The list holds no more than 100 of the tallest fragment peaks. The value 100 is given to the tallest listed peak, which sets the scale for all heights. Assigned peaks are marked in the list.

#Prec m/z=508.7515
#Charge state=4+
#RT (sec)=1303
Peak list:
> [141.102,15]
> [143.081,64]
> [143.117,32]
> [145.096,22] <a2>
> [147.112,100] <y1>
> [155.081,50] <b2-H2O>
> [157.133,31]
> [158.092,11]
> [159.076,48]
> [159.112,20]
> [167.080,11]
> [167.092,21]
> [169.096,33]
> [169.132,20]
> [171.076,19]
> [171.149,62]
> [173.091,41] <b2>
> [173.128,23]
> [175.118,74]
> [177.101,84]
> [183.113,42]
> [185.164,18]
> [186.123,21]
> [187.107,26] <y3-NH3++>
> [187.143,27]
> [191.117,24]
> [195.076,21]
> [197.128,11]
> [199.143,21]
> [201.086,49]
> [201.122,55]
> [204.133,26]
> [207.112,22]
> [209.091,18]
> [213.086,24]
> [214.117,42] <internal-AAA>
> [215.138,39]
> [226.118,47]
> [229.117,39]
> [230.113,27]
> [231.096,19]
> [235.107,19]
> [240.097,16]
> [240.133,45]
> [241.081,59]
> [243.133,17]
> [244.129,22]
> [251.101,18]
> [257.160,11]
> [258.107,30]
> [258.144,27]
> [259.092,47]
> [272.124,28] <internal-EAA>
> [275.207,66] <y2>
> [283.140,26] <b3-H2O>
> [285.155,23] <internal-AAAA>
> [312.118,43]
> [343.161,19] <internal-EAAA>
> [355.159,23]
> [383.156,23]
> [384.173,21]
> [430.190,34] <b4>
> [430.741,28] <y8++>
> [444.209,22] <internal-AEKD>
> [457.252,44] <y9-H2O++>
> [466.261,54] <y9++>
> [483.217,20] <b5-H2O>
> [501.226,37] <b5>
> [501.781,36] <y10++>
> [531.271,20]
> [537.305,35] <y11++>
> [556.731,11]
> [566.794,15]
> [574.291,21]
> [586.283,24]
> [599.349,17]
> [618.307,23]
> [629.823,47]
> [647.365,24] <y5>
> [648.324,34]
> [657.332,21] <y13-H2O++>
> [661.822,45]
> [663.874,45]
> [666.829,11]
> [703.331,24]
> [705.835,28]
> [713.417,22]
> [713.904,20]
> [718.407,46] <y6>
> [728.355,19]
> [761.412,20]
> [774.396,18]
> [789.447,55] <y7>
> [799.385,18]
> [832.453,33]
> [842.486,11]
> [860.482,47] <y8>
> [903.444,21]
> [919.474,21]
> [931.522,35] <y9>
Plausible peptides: {"ATQEAAEEEAAAAAAEKDKK": "secure"}
Modifications: none; Chemical formula: C83H138N24O35; Intensity explained: 32%; Bonds covered: 12 of 19; Source protein: Helicase ATP-binding domain-containing protein (PTTT1_LOCUS40659, A0A8J9X5G1); Protein positions: 50-69; Organism: Phaeodactylum tricornutum; Observed mass: 2030.977 Da; Order not fixed by the main ion series: A1-T2, Q3-E4, A6-E9, E16-D18

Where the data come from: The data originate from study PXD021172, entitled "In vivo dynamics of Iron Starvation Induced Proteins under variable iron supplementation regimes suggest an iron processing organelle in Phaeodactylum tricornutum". organism=Phaeodactylum tricornutum. Recorded for this sample: material: cells. enzyme=trypsin. The measurements were made on Q Exactive Plus.